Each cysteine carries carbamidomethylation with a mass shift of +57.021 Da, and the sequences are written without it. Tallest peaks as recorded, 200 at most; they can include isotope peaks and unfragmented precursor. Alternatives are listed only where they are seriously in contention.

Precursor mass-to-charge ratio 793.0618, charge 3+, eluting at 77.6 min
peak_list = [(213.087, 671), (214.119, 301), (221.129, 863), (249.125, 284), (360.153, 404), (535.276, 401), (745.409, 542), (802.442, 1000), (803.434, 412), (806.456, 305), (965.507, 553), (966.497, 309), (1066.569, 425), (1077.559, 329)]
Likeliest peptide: SQSFNIYVSGIDTYGPISSVSR
Assignment confidence: weak
What each peak is:
m/z 535.28: y(5)+
m/z 745.41: y(7)+
m/z 802.44: y(8)+
m/z 965.51: y(9)+
m/z 1066.57: y(10)+

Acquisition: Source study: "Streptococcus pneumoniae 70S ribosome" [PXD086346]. The sample is from Streptococcus pneumoniae TIGR4. The study checks for ribosomal protein bL27 and its N-terminal processing in purified 70S ribosomes of Streptococcus pneumoniae. Ribosomes from wild-type TIGR4 are compared with those from a TIGR4 mutant lacking the Prp protease, one run each. Recorded for this sample: strain: TIGR4; material: purified 70S ribosome; genotype: wild type; extract: in-gel trypsin digest, three gel slices. Proteolysis was carried out with trypsin. Analysis was carried out on Q Exactive HF.